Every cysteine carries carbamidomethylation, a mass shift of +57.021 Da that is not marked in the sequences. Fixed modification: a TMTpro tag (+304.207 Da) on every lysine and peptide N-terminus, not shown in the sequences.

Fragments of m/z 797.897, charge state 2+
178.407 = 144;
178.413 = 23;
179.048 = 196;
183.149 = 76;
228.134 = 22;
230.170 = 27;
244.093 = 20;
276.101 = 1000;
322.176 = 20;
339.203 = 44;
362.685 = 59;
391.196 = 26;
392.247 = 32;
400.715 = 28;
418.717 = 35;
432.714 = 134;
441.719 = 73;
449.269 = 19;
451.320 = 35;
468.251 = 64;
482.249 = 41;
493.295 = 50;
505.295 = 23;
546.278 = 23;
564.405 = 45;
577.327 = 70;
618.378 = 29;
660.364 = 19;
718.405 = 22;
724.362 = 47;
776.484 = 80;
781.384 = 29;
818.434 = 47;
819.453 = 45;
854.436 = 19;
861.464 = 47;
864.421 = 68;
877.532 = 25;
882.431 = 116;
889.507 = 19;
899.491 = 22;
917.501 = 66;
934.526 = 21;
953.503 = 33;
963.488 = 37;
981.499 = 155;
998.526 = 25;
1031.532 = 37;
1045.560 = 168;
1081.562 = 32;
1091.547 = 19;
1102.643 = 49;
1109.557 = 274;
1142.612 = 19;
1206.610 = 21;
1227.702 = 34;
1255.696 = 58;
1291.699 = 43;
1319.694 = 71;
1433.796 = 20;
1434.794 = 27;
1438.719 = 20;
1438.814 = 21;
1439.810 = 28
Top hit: GSQM[Oxidation]GTVQPIPC 98%
PTMs: oxidation on M4
Chemical formula: C60[13C]7H112N16[15N]2O22S2
Calculated mass: 1593.7816 Da
Intensity explained: 63%
Backbone bonds with an ion: 10 of 11
Species: Homo sapiens
Specificity: one end was not made by the enzyme
Ions assigned:
- 179.048: y(1)
- 228.134: VQ internal
- 276.101: y(2)
- 339.203: QPI internal
- 449.269: b(2)
- 577.327: b(3)
- 660.364: b(4)-CH4SO
- 724.362: b(4)
- 781.384: b(5)
- 818.434: b(6)-CH4SO
- 854.436: a(6)
- 864.421: b(6)-H2O
- 882.431: b(6)
- 917.501: b(7)-CH4SO
- 953.503: a(7)
- 963.488: b(7)-H2O
- 981.499: b(7)
- 1045.560: b(8)-CH4SO
- 1081.562: a(8)
- 1091.547: b(8)-H2O
- 1109.557: b(8)
- 1142.612: b(9)-CH4SO
- 1206.610: b(9)
- 1255.696: b(10)-CH4SO
- 1291.699: a(10)
- 1319.694: b(10)

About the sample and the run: The sample comes from Homo sapiens. The proteins underwent trypsin digestion. Instrument: Orbitrap Fusion Lumos (fragmentation by HCD).